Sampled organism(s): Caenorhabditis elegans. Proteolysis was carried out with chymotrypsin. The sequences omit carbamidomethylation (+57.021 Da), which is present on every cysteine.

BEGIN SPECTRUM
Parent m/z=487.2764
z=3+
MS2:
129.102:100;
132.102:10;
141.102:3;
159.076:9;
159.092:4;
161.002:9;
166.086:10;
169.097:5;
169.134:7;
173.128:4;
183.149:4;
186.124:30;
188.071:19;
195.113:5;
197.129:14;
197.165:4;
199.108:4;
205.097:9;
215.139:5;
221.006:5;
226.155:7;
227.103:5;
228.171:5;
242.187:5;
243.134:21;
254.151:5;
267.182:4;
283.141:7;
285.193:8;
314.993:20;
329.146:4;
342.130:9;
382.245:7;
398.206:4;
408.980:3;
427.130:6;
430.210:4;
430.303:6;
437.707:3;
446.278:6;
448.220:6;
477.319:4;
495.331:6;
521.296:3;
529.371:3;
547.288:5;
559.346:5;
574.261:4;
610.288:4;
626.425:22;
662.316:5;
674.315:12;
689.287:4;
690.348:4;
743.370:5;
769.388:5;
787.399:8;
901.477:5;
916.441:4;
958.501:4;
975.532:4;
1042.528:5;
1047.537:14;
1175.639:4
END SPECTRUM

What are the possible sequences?
GKVKPEDFGKIEL (confidence 0.99)

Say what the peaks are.
b(2)+: 186.124
y(2)-H2O+: 243.134
y(9)+: 1047.537
internal PEDFGK: 674.315
y(1)+: 132.102
internal PED: 342.130
b(3)+: 285.193
internal FGKI: 446.278
internal DFGK: 448.220
y(5)+: 559.346
b(8)+: 901.477
b(2)-NH3+: 169.097
b(9)+: 958.501
b(3)-H2O+: 267.182
y(10)+: 1175.639

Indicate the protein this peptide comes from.
Histone deacetylase domain-containing protein (hda-10, Q9U266), residues 483 to 495.

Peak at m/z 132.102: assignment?
mz=132.102; ion=y(1)+; description=the last residue (L), charge 1+